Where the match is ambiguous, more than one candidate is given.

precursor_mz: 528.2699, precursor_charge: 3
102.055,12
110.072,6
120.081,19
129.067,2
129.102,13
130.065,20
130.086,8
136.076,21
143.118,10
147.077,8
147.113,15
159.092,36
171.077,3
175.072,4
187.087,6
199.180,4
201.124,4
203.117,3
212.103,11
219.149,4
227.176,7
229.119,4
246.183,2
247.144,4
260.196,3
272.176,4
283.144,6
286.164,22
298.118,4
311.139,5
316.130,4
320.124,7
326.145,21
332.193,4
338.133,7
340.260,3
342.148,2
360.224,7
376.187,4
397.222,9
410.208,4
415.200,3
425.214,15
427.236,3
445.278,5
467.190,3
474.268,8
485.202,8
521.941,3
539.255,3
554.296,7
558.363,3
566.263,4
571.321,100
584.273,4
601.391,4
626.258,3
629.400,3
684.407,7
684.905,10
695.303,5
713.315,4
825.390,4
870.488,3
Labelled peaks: 147.113: y1 | 246.183: y2 | 360.224: y3 | 474.268: y4 | 571.321: y5 | 286.164: y5^2+ | 684.407: y6 | 870.488: y7 | 175.072: b2 | 338.133: b3 | 485.202: b4 | 584.273: b5 | 713.315: b6 | 129.102: y1-H2O | 130.086: y1-NH3 | 554.296: y5-NH3 | 427.236: y7-NH3^2+ | 320.124: b3-H2O | 467.190: b4-H2O | 566.263: b5-H2O | 695.303: b6-H2O | 147.077: a2 | 201.124: VE-CO internal | 212.103: PN internal | 219.149: FV-CO internal | 229.119: VE internal | 247.144: FV internal | 283.144: YF-CO internal | 298.118: EW-H2O internal | 311.139: YF internal | 316.130: EW internal | 326.145: PNN internal | 376.187: FVE internal | 397.222: WIP internal | 410.208: YFV internal | 415.200: VEW internal | 425.214: PNNV internal | 539.255: YFVE internal | 102.055: E immonium | 120.081: F immonium | 136.076: Y immonium | 159.092: W immonium
Putative IDs:
#1 SSYFVEWIPNNVK: near certain
Mods: none | Formula: C75H107N17O21 | Theoretical neutral mass: 1581.7827 Da | Bond coverage: 11 of 12 | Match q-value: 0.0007 | Observed mass: 1581.788 Da | Termini: one end was not made by the enzyme

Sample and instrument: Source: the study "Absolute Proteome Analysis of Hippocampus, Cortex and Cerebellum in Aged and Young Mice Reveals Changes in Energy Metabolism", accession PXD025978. The sample is from Mus musculus. Sample conditions: strain: C57BL/10J; extract: SDS lysate, MED FASP LysC and trypsin digest. Digest: trypsin. Setup: Q Exactive HF, HCD.